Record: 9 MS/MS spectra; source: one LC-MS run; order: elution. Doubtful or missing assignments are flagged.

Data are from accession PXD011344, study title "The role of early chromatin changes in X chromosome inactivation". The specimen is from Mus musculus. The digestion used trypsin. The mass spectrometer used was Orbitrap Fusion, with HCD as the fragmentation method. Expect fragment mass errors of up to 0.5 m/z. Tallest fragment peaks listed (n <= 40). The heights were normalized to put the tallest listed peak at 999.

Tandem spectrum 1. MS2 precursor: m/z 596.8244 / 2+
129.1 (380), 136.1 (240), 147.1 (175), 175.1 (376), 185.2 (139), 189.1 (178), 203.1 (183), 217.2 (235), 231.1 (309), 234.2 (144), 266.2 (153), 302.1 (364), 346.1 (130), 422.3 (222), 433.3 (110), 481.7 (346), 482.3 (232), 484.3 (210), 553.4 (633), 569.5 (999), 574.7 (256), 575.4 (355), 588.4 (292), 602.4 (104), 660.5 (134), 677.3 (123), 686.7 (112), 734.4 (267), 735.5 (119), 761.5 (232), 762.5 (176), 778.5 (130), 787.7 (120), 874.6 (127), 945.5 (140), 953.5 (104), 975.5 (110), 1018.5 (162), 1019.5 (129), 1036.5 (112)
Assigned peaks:
175.1 y1
553.4 y9²⁺
217.2 b2
761.5 b6
1018.5 b9
189.1 a2
1019.5 b9+i
Peptide: SEQIFRGSLR
Match probability: 99%
Alternatives: none in contention
Elemental formula: C51H85N17O16 | Error: -1.5 ppm | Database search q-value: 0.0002 | Measured neutral mass: 1191.634 Da

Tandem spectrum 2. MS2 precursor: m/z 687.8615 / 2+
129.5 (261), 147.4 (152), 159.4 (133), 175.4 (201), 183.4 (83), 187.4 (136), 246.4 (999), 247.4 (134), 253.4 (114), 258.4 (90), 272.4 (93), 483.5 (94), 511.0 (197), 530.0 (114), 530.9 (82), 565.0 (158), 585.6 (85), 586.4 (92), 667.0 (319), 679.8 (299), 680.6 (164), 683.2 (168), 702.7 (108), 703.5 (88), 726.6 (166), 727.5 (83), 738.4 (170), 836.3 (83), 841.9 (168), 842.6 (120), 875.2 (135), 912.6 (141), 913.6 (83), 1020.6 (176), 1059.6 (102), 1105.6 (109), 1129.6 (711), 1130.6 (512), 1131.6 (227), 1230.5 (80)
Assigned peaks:
175.4 y1
246.4 y2
1105.6 y10
1129.6 b10
253.4 b2-NH3
1130.6 b10+i
Peptide: IREGLSVMQDAR
Match probability: 90%
Alternatives: none in contention
Elemental formula: C56H99N19O19S | Error: -0.1 ppm | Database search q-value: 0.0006 | Measured neutral mass: 1373.708 Da

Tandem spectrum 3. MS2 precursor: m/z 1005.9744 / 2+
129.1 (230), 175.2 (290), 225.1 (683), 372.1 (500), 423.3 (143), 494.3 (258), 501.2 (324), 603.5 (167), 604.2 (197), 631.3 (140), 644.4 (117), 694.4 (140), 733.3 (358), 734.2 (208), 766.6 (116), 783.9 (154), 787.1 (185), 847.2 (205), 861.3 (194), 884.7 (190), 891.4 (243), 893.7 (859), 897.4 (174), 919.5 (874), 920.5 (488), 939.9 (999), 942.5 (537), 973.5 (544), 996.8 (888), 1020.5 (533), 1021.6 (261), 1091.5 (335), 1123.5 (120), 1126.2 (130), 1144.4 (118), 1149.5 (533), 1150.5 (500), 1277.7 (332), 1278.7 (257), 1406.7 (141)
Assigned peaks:
920.5 y9
861.3 b8
1091.5 b10
1277.7 b12
1406.7 b13
129.1 y1-H2O
996.8 precursor-H2O²⁺
1278.7 b12+i
Peptide: AAETHFGFETVSEGEKGSK
Match probability: 90%
Alternatives: none in contention
Elemental formula: C87H131N23O32 | Error: +0.6 ppm | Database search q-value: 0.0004 | Measured neutral mass: 2009.934 Da

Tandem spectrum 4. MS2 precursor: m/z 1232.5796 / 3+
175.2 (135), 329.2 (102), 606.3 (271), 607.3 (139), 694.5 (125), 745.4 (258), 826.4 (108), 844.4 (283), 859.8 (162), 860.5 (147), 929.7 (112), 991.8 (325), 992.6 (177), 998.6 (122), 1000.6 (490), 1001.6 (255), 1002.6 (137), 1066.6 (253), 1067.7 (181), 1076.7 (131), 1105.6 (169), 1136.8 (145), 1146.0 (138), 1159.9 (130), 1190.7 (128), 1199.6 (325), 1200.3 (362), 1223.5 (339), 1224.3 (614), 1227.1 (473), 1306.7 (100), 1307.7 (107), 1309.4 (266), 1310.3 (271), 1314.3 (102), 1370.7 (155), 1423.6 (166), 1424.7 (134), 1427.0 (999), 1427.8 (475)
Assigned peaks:
175.2 y1
1105.6 y9
694.5 y18³⁺
1076.7 y19²⁺
1314.3 y24²⁺
1427.0 y26²⁺
329.2 b4
745.4 b8
844.4 b9
826.4 b9-H2O
1370.7 y11 or b14
Peptide: AGAEASEEVPQTSLSSARPGTPSDHQPQEATQFER
Match probability: 60%
Alternatives: none in contention
Measured neutral mass: 3694.717 Da

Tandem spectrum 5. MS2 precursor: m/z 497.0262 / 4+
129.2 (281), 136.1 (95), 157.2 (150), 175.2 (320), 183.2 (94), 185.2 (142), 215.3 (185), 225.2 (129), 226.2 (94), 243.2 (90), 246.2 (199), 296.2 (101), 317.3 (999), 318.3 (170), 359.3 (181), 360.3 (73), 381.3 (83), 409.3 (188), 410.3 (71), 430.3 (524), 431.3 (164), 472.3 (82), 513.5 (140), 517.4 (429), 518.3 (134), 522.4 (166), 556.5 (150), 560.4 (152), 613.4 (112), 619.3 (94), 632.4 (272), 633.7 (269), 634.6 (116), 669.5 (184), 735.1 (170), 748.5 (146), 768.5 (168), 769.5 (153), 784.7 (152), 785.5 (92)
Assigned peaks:
175.2 y1
246.2 y2
317.3 y3
430.3 y4
517.4 y5
632.4 y6
185.2 b2
409.3 b4
522.4 b5
669.5 b6
768.5 b7
513.5 b9²⁺
613.4 b11²⁺
735.1 b13²⁺
157.2 a2 or y1-H2O
410.3 b4+i
431.3 y4+i
518.3 y5+i
Peptide: LASHIFVKEISQDSLAAR
Match probability: 99%
Alternatives: none in contention
Elemental formula: C88H145N25O27 | Error: +0.8 ppm | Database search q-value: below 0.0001 | Measured neutral mass: 1984.076 Da

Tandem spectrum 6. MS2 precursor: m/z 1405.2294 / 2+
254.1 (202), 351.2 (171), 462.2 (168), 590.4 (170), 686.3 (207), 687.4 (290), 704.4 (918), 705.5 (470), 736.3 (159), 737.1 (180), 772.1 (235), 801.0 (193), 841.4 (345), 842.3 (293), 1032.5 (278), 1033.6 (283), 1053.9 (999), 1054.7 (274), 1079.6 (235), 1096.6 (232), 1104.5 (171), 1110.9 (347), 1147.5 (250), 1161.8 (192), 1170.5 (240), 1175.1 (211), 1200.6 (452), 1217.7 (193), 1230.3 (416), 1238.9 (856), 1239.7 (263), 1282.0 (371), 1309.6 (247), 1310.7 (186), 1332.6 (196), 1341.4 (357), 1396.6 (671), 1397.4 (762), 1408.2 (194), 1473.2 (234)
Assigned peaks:
1096.6 y10
1053.9 y19²⁺
1238.9 y22²⁺
462.2 b4
590.4 b5
704.4 b6
1282.0 b23²⁺
1079.6 y10-NH3
686.3 b6-H2O
687.4 b6-NH3
1110.9 y20²⁺ or b20²⁺
1396.6 precursor-H2O²⁺
705.5 b6+i
Peptide: FADQKNPPNQSSNERPPSLLVIETK
Match probability: 90%
Alternatives: none in contention
Elemental formula: C122H197N35O41 | Error: +1.3 ppm | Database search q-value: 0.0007 | Measured neutral mass: 2808.444 Da

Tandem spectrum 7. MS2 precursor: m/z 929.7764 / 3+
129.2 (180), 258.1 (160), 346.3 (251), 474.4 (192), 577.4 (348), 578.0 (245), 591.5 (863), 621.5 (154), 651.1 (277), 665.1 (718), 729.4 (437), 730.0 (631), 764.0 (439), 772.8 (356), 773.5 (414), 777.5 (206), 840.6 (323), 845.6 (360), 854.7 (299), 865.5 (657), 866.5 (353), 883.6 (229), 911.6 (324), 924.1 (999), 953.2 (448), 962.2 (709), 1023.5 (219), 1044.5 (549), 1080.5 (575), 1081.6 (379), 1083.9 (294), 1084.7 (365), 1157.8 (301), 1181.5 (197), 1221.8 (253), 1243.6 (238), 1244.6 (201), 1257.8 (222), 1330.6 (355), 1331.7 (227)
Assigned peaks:
346.3 y3
474.4 y4
621.5 y5
865.5 y7
1023.5 y9
1080.5 y10
1243.6 y11
1330.6 y12
777.5 b7
1044.5 b10
1181.5 b11
591.5 b11²⁺
665.1 b12²⁺
729.4 b13²⁺
772.8 b14²⁺
854.7 b15²⁺
911.6 b17²⁺
962.2 b18²⁺
1083.9 b20²⁺
1157.8 b21²⁺
1221.8 b22²⁺
129.2 y1-H2O
258.1 y2-NH3
764.0 b14-H2O²⁺
924.1 precursor-H2O³⁺
866.5 y7+i
1081.6 y10+i
1244.6 y11+i
1331.7 y12+i
Peptide: GSPYRESPLGHFESYGGTPFFQAQK
Match probability: 99%
Alternatives: none in contention
Elemental formula: C128H179N33O38 | Error: -0.5 ppm | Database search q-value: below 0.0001 | Measured neutral mass: 2786.307 Da

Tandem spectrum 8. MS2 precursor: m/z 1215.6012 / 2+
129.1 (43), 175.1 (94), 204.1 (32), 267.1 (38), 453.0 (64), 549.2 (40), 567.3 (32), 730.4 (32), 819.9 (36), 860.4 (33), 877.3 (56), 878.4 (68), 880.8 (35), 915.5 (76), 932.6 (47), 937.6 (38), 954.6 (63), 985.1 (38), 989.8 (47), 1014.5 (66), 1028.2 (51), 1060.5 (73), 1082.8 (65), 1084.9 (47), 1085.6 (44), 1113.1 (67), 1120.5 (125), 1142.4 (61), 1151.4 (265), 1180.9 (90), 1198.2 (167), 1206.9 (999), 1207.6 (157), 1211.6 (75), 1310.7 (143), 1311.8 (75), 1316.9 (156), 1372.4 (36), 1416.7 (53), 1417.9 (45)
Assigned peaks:
175.1 y1
954.6 y9
1310.7 y12
932.6 y17²⁺
1082.8 y19²⁺
1151.4 y20²⁺
267.1 b2
453.0 b3
567.3 b4
730.4 b5
877.3 b6
1120.5 b9
937.6 y9-NH3
549.2 b4-H2O
860.4 b6-NH3
1206.9 precursor-H2O²⁺
1311.8 y12+i
Peptide: EHWNYFGADENLGPVAVSIRR
Match probability: 90%
Alternatives: none in contention
Elemental formula: C109H160N32O32 | Error: +0.1 ppm | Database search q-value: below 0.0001 | Measured neutral mass: 2429.188 Da

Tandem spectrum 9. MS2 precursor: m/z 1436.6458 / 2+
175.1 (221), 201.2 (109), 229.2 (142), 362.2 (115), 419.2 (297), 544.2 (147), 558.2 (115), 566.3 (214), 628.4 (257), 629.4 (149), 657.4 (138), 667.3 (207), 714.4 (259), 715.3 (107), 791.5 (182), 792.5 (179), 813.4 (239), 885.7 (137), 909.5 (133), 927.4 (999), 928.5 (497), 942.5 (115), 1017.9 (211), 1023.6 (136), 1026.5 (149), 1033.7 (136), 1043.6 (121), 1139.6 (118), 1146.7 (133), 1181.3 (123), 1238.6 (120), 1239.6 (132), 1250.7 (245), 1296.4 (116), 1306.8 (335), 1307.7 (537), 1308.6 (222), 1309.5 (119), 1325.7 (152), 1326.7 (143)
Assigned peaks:
362.2 y4
419.2 y5
566.3 y6
667.3 y7
927.4 y9
229.2 b2
544.2 b5
657.4 b6
714.4 b7
813.4 b8
1139.6 b10
909.5 y9-H2O
201.2 a2
715.3 b7+i
928.5 y9+i
Peptide: VEAEDLGVYYCFQGSHFPYTFGGGTK
Match probability: 90%
Alternatives: none in contention
Elemental formula: C133H182N30O40S | Error: -2.8 ppm | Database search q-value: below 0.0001 | Measured neutral mass: 2871.277 Da